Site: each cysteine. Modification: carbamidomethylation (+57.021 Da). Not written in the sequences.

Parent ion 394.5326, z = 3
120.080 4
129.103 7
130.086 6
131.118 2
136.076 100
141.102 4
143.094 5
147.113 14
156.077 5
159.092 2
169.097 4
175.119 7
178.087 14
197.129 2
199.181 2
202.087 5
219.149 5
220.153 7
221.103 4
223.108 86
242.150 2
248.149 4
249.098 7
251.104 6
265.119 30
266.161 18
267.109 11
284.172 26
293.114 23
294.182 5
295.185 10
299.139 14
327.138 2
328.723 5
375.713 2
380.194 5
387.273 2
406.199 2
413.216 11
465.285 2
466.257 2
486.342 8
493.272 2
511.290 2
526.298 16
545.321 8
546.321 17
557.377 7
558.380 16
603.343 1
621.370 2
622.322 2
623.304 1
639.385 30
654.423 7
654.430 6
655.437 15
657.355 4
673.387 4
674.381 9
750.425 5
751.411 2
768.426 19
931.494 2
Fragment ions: imm Y at 136.076 | a2 at 223.108 | internal-YE-CO at 265.119 | y5 at 639.385 | y2 at 284.172 | internal-YE at 293.114 | y6 at 768.426 | y2-H2O at 266.161 | y4 at 526.298 | internal-YY-CO at 299.139 | y1 at 147.113 | internal-EH at 267.109 | y3 at 413.216 | y1-H2O at 129.103 | internal-EH-H2O at 249.098 | y1-NH3 at 130.086 | b2 at 251.104 | y6-H2O at 750.425 | internal-LEH at 380.194 | y6-H2O++ at 375.713 | internal-YY at 327.138 | internal-YEL at 406.199 | y7 at 931.494 | y5-H2O at 621.370
First choice: SYYELLEHK (99%)
Modifications: none | Share of listed intensity explained: 68% | Neutral mass: 1180.576 Da | Order not shown by the fragments: S1-Y2

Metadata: Species in the dataset: Spodoptera frugiperda and Trichoplusia ni. Sample details: strain: High Five; material: cells; extract: tryptic peptides, high pH reversed-phase prefractionated; method: MaxQuant Andromeda peak list, HCD FTMS. Digestion enzyme: trypsin. Fragment peaks have been charge-reduced to 1+ wherever their charge could be determined.